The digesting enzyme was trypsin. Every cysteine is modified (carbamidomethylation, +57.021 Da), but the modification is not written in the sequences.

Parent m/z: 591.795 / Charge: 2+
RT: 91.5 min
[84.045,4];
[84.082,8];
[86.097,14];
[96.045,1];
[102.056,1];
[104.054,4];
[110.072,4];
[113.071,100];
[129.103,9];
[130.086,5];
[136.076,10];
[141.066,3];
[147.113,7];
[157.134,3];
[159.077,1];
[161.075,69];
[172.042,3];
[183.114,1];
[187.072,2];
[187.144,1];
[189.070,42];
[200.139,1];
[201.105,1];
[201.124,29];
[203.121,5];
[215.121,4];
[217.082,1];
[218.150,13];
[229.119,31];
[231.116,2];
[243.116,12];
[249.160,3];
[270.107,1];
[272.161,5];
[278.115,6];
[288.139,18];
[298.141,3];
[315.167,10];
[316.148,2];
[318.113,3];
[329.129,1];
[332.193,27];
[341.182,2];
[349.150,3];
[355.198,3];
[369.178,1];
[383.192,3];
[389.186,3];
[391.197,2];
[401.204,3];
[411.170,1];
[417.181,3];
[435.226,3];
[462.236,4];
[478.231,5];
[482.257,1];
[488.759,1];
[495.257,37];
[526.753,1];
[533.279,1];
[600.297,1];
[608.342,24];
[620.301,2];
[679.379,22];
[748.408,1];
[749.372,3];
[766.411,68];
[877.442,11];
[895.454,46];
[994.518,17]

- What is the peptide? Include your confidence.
  GMVESALYNAK (99%)

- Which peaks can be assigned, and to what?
  161.075 (a2), 766.411 (y7), 895.454 (y8), 189.070 (b2), 495.257 (y4), 229.119 (internal VE), 201.124 (y2-NH3), 332.193 (y3), 608.342 (y5), 679.379 (y6), 288.139 (b3), 994.518 (y9), 86.097 (imm L/I), 218.150 (y2), 877.442 (y8-H2O), 136.076 (imm Y), 315.167 (y3-NH3), 129.103 (y1-H2O), 84.082 (imm K-NH3), 147.113 (y1), 278.115 (internal YN), 203.121 (internal MV-CO), 272.161 (internal SAL), 130.086 (y1-NH3), 478.231 (y4-NH3), 84.045 (imm E-H2O), 104.054 (imm M), 462.236 (internal ALYN), 298.141 (internal VES-H2O), 141.066 (internal SA-H2O), 349.150 (internal YNA), 417.181 (b4), 435.226 (internal SALY), 389.186 (a4), 401.204 (internal ESAL), 231.116 (internal MV), 316.148 (internal VES), 391.197 (internal LYN), 748.408 (y7-H2O), 200.139 (y2-H2O), 102.056 (imm E), 488.759 (y9-H2O++), 159.077 (internal SA), 217.082 (internal ES)

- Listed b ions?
  b2, b3 and b4.

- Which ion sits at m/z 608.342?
  The peak at m/z 608.342 is assigned to y5, which represents the last 5 residues (LYNAK), charge 1+.

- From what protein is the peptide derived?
  4-hydroxy-3-methylbut-2-en-1-yl diphosphate synthase (flavodoxin) (ispG, O25342, Helicobacter pylori), residues 150 to 160.